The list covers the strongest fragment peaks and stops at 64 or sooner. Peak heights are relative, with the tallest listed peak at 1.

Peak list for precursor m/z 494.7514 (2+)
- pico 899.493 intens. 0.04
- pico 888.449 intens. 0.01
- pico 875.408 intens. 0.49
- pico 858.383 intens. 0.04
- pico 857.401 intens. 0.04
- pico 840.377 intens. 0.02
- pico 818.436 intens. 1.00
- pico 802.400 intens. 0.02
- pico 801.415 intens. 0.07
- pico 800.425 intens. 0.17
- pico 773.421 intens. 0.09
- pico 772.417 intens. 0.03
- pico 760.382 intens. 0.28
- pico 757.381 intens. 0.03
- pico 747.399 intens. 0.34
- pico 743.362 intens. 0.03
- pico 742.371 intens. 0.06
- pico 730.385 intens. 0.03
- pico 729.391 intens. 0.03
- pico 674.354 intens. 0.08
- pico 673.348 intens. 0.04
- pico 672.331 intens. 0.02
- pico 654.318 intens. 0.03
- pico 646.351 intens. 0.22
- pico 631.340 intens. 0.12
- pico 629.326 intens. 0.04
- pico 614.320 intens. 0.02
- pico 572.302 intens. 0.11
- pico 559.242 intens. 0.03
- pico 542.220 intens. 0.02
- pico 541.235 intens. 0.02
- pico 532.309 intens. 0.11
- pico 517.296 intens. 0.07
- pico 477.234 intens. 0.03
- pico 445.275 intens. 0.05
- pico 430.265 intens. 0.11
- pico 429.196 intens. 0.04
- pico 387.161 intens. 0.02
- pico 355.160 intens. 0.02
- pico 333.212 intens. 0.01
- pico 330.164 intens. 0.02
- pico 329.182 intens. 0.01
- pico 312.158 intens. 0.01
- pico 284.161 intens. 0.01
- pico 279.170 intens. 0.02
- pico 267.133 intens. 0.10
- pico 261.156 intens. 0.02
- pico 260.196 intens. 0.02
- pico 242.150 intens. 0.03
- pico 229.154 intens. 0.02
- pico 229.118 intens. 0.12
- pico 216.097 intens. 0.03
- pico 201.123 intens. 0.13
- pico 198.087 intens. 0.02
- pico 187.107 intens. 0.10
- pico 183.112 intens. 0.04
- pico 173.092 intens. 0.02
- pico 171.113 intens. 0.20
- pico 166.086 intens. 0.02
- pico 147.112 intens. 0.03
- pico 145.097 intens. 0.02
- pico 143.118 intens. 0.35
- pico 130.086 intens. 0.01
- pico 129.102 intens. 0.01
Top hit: LDENSPSVK, 99%
Formula: C41H69N11O17; Backbone bonds with an ion: 7 of 8
Peaks accounted for:
- 129.102: y1-H2O+
- 130.086: y1-NH3+
- 147.112: y1+
- 201.123: a2+
- 229.118: b2+
- 229.154: y2-NH3+
- 284.161: int(PSV)
- 330.164: a3+
- 333.212: y3+
- 430.265: y4+
- 517.296: y5+
- 614.320: y6-NH3+
- 631.340: y6+
- 742.371: y7-H2O+
- 743.362: y7-NH3+
- 760.382: y7+
- 857.401: y8-H2O+
- 858.383: y8-NH3+
- 875.408: y8+

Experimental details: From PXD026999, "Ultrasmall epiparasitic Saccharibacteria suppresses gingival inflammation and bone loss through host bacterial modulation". Sampled organism(s): Schaalia odontolytica. Conditions of this sample: material: cell wall; medium: brain heart infusion (BHI) broth; time: 24 h growth; extract: mutanolysin-released cell wall proteins. The peptides result from digestion with trypsin. Measurements were performed with Orbitrap Fusion as the instrument.